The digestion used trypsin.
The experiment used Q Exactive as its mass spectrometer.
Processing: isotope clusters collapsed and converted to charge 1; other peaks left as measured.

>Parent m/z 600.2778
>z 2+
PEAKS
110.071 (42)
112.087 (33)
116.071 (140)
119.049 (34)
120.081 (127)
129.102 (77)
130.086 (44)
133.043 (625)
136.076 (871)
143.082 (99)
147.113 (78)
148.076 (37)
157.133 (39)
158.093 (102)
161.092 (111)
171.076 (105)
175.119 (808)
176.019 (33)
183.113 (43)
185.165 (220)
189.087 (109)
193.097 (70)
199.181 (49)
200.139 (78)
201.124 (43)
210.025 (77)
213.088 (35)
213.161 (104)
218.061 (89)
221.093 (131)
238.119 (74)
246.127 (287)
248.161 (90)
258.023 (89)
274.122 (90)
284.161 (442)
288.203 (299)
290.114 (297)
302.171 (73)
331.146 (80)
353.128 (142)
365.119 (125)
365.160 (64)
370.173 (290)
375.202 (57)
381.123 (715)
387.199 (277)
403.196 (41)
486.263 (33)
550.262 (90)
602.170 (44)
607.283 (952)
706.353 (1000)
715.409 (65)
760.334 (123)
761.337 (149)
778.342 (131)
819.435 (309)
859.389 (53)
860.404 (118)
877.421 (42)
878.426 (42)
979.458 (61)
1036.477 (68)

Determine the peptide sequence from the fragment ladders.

The precursor m/z of 600.2778 at charge 2+ translates to a neutral mass of 1198.541 Da.

y ladder as read from the C-terminus, with water plus a proton (19.018) as the base:
y1 175.119: +156.101 = R
y3 387.199: +212.080 = a gap (could be D + P, in either order)
y4 550.262: +163.063 = Y
y5 607.283: +57.021 = G
y6 706.353: +99.070 = V
y7 819.435: +113.082 = L/I
y8 979.458: +160.023 = C(+57.02)
Mass difference, last y ion to MH+: 220.09 = a gap (could be G + Y, in either order)

From the N-terminus, the b series, with one proton (1.007) as its origin:
b2 221.093: +220.086 = a gap (could be G + Y, in either order)
b3 381.123: +160.030 = C(+57.02)

Result: [220.086 Da]C(cam)LVGY[212.080 Da]R, incomplete where a mass is shown. Any L could be I.

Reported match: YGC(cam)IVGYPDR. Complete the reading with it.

YG accounts for the 220.086 gap (calc. 220.085).
PD accounts for the 212.080 gap (calc. 212.080).
Its calculated mass is 1198.544 Da, and the precursor gives 1198.541.

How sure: 99%
Ions assigned: 706.353: y6 | 607.283: y5 | 136.076: immonium Y | 175.119: y1 | 381.123: b3 | 133.043: immonium C(cam) | 819.435: y7 | 370.173: y3-NH3 | 246.127: int C(cam)I-CO | 387.199: y3 | 185.165: int IV-CO | 353.128: a3 | 221.093: b2 | 213.161: int IV | 158.093: y1-NH3 | 550.262: y4 | 274.122: int C(cam)I | 218.061: int GC(cam) | 193.097: a2 | 979.458: y8 | 213.088: int PD | 112.087: immonium R-NH3